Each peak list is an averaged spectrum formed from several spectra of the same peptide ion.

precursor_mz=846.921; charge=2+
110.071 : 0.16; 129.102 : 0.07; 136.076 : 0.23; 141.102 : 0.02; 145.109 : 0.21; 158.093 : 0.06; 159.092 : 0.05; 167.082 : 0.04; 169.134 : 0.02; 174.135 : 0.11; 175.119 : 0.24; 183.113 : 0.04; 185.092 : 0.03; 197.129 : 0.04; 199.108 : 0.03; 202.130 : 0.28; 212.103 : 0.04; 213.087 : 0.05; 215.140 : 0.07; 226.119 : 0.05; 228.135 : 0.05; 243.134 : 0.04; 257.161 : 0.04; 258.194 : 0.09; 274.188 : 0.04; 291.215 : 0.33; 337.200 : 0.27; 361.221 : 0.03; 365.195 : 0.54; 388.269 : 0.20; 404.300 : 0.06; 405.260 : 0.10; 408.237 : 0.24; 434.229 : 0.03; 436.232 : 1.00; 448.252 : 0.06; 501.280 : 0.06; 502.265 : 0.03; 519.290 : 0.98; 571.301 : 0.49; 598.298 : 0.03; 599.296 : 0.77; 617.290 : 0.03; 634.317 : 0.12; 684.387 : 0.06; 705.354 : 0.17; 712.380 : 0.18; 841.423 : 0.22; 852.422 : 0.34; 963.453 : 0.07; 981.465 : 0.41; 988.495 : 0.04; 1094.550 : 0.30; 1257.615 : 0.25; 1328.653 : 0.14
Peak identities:
y(1) +R	175.119
y(2) +V	274.188
y(3) +S	361.221
y(4) +S	448.252
y(5) +A	519.290
y(6) +D	634.317
y(7) +A	705.354
y(8) +F	852.422
y(9) +E	981.465
y(10) +I	1094.550
y(11) +Y	1257.615
y(12) +A	1328.653
b(1) +[iTRAQ4plex]-G	202.130
b(2) +Y	365.195
b(3) +A	436.232
b(4) +Y	599.296
b(5) +I	712.380
b(6) +E	841.423
b(7) +F	988.495
y(1)-NH3	158.093
y(2)-NH3	257.161
y(5)-H2O	501.280
y(5)-NH3	502.265
y(6)-NH3	617.290
y(9)-H2O	963.453
a(1)	174.135
a(2)	337.200
a(3)	408.237
a(4)	571.301
a(5)	684.387
int IE-CO	215.140
int IE	243.134
imm Y	136.076
whole tag	145.109
Possible sequences: {"[iTRAQ4plex]-GYAYIEFADASSVR": "99%"}
Molecular formula: C74[13C]3H113N18[15N]O24
Share of listed intensity explained: 84%

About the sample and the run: The sample under study is from Plasmodium falciparum. Precursor fragmentation: HCD.